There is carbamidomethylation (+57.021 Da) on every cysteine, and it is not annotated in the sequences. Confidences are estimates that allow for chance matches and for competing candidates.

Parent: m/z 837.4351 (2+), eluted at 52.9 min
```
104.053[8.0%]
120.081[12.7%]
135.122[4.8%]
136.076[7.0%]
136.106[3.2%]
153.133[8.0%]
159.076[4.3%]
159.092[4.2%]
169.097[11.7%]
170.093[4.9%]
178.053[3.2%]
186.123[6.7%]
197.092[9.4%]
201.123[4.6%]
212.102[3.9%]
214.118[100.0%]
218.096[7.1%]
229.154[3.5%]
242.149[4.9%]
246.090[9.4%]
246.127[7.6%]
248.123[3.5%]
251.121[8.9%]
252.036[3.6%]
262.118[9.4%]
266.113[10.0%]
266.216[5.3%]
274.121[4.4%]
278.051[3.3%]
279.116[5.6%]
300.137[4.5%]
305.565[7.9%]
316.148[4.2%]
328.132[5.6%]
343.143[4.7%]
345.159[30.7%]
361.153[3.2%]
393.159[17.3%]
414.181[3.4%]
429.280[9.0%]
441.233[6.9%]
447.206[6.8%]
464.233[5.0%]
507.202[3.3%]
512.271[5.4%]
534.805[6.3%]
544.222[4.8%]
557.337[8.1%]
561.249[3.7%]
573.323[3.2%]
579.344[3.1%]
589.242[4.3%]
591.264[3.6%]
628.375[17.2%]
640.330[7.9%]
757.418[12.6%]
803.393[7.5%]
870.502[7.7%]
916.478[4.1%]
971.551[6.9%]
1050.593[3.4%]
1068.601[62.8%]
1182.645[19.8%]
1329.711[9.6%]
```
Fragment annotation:
153.13 y1+ +K[Label:13C(6)]
266.22 y2+ +I
429.28 y3+ +Y
557.34 y4+ +Q
628.38 y5+ +A
757.42 y6+ +E
870.50 y7+ +L
971.55 y8+ +T
1068.60 y9+ +P
534.81 y9++
1182.65 y10+ +N
1329.71 y11+ +F
214.12 b2+ +VN
345.16 b3+ +M
135.12 y1-H2O+
136.11 y1-NH3+
1050.59 y9-H2O+
197.09 b2-NH3+
328.13 b3-NH3+
589.24 b5-NH3+
186.12 a2+
212.10 internal-NP
218.10 internal-NM-CO
246.09 internal-NM
251.12 internal-MF-CO
262.12 internal-FN
279.12 internal-MF
393.16 internal-NMF
441.23 internal-PTLE
507.20 internal-NMFN
512.27 internal-PTLEA
640.33 internal-PTLEAQ
104.05 imm. M
120.08 imm. F
136.08 imm. Y
Suggested sequence: VNMFNPTLEAQYIK[Label:13C(6)], probability 99%
Modifications: a heavy SILAC label on K14; Molecular formula: C70[13C]6H118N18O22S; Calculated monoisotopic mass: 1672.8590 Da; Mass error: -2.0 ppm; Bonds covered: 12 of 13; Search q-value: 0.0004; Protein match: Lactadherin (Mfge8, P21956); Residues: 271-284; Protein's organism: Mus musculus; Order taken from the database: V1-N2

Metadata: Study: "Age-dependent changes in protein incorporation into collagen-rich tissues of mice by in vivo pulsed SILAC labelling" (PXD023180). Source species: Mus musculus. Sample conditions: treatment: pulsed SILAC heavy lysine diet. The digesting enzyme was trypsin. The technique used to fragment the peptides was HCD.